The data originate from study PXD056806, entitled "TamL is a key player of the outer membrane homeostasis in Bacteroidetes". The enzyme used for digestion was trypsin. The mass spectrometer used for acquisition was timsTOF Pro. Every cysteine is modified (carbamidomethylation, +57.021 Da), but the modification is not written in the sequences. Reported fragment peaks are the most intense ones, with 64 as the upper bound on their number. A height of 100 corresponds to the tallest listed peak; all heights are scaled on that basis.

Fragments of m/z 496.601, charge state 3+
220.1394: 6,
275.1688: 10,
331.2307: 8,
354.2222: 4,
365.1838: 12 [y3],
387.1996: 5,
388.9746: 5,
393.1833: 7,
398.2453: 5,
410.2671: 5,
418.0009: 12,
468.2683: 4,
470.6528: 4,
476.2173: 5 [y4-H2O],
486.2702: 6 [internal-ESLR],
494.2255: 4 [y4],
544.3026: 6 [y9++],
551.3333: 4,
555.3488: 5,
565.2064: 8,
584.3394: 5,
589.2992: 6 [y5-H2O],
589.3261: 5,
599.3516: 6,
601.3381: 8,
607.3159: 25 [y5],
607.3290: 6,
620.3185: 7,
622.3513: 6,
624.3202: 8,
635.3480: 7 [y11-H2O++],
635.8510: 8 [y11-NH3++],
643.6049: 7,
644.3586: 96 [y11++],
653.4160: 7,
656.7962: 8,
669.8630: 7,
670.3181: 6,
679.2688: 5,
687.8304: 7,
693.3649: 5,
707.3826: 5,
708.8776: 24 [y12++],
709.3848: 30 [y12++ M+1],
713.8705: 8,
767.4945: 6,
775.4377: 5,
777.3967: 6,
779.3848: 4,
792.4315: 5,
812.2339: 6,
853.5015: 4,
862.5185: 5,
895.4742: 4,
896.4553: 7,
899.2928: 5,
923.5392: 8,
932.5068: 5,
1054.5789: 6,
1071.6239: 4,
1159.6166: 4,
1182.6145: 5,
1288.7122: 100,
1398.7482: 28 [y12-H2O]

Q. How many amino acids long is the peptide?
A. Length: 13 residues.

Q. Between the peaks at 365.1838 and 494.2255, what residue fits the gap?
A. Gap of 129.0417 observed, consistent with residue mass 129.0426 for glutamate (E).

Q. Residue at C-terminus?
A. The residue is lysine (K).

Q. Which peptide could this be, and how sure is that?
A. AESLRPQVLEMSK 99%

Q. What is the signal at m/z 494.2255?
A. The signal at m/z 494.2255 is annotated y4: the last 4 residues (EMSK), charge 1+.